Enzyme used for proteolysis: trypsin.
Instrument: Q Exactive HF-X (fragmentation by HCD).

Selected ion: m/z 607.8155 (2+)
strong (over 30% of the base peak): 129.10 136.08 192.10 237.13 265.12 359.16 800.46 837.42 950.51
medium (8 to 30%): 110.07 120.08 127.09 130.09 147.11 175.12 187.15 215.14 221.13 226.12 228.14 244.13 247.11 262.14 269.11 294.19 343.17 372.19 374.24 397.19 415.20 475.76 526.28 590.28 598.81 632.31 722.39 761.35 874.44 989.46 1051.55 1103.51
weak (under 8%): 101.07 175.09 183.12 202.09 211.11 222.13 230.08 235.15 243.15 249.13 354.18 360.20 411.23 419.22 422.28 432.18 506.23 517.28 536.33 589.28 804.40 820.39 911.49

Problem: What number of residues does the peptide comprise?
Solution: The peptide has 10 residues.

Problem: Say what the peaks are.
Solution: 120.08 = Imm-F, 129.10 = y1-H2O, 130.09 = y1-NH3, 136.08 = Imm-Y, 147.11 = y1, 187.15 = internal TI-CO, 215.14 = internal TI, 237.13 = a2, 243.15 = internal NK, 247.11 = b2-H2O, 265.12 = b2, 294.19 = y2, 360.20 = b3-H2O, 419.22 = y7++, 422.28 = y3, 475.76 = y8++, 517.28 = y9-H2O++, 526.28 = y9++, 536.33 = y4, 598.81 = parent-H2O++, 722.39 = y6, 820.39 = y7-NH3, 837.42 = y7, 950.51 = y8, 1051.55 = y9

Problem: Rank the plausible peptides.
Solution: YTIDDANKFK - 99%

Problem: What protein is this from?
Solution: Oxidoreductase ion channel (C122C_1782, A0ABM9VA29, Leuconostoc gasicomitatum), residues 216 to 225 (shared; other genes: 1).

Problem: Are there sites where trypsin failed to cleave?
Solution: After K8; 1 in total.

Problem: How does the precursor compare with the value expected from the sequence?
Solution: The calculated m/z equals 607.8062; accordingly, the error equals +15.3 ppm.